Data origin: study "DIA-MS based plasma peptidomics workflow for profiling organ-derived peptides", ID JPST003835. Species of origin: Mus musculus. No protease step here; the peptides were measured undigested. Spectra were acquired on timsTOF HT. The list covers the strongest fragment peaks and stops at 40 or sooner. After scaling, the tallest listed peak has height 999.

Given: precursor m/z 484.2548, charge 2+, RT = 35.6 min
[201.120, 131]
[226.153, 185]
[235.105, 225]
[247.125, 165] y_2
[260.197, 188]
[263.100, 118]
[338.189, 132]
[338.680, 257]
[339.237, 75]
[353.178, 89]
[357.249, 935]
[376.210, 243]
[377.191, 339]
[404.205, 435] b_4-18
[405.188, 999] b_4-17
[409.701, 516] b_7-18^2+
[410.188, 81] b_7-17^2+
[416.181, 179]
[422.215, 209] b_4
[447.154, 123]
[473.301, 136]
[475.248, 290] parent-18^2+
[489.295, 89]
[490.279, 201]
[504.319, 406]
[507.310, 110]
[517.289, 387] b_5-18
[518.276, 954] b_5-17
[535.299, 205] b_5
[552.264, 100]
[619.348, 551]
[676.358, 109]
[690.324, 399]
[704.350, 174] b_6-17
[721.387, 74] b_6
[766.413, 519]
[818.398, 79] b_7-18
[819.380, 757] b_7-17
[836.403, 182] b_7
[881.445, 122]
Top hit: QGVHLWDL
Match probability: 98%
Modifications: none; Molecular formula: C45H66N12O12; Calculated mass: 966.4923 Da; Error: +2.8 ppm; Explained intensity: 48%; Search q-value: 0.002; Source protein: WD repeat-containing protein 26 (Wdr26, Q8C6G8); Position in protein: 528-535; Organism: Mus musculus
Likely interfering peptide: SDFDFPKL (2+), giving y_2 260.197, y_3 357.249, y_4 504.319, y_5 619.348, y_6 766.413, y_7 881.445